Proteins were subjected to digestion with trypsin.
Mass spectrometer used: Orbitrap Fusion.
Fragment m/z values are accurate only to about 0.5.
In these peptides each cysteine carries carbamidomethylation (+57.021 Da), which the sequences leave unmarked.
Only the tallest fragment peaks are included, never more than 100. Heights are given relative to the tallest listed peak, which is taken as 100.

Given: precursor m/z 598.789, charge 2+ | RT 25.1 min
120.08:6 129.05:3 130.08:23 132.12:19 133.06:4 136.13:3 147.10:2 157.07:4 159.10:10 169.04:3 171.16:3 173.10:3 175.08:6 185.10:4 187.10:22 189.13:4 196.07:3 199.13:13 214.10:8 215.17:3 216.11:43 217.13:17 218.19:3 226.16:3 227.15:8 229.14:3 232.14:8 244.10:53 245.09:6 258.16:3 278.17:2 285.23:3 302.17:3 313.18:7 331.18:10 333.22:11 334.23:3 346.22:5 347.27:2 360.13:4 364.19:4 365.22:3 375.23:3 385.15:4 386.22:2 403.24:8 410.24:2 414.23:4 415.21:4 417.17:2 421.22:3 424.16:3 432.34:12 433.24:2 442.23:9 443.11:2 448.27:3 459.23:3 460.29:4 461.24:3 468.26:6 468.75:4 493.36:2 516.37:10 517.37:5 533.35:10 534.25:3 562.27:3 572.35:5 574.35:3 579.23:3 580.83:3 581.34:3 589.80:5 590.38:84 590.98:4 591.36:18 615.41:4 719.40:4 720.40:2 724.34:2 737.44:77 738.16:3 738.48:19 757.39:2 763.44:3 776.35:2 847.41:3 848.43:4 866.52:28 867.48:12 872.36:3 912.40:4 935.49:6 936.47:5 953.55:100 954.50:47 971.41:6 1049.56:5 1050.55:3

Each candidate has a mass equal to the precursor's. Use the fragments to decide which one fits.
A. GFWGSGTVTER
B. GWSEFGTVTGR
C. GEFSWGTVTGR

B: GWSEFGTVTGR.

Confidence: confident
Fragment ions: 120.08 imm. F, 159.10 imm. W, 175.08 y1, 214.10 y2-H2O, 216.11 a2, 226.16 b2-H2O, 232.14 y2, 244.10 b2, 313.18 b3-H2O, 331.18 b3, 333.22 y3, 432.34 y4, 433.24 y4+i, 442.23 b4-H2O, 443.11 b4-H2O+i, 460.29 b4, 516.37 y5-NH3, 517.37 y5-NH3+i, 533.35 y5, 534.25 y5+i, 572.35 y6-H2O, 590.38 y6, 719.40 y7-H2O, 737.44 y7, 848.43 y8-H2O, 866.52 y8, 867.48 y8+i, 935.49 y9-H2O, 953.55 y9, 954.50 y9+i